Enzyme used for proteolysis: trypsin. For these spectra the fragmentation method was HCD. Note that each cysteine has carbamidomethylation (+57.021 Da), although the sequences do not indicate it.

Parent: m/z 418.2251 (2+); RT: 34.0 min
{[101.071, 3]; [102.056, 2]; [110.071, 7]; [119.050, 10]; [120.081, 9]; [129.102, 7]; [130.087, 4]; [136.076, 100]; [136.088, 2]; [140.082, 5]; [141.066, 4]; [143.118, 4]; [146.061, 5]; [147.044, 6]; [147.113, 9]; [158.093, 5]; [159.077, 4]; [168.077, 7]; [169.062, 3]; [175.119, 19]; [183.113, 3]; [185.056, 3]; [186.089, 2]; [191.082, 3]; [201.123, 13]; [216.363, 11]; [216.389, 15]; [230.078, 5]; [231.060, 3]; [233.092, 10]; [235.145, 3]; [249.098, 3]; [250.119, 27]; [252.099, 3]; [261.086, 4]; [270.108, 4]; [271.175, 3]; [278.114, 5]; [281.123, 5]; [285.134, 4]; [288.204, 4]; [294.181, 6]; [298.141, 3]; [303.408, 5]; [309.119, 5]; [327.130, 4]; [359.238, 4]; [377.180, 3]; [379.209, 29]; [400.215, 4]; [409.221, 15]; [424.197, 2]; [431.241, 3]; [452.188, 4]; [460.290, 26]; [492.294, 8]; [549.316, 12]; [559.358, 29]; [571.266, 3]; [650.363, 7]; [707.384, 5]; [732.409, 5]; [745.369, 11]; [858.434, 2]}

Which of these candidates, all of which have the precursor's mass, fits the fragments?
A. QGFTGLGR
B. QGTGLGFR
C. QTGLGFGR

B
Matched b and y ions by option: 4 for A, 7 for B and 5 for C.

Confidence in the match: almost certain
Ion assignments:
* 101.071 = a1
* 120.081 = F immonium
* 158.093 = a2
* 168.077 = b2-H2O
* 169.062 = b2-NH3
* 175.119 = y1
* 186.089 = b2
* 270.108 = b3-NH3
* 327.130 = b4-NH3
* 379.209 = y3
* 409.221 = parent-H2O²⁺
* 492.294 = y4
* 549.316 = y5
* 650.363 = y6
* 707.384 = y7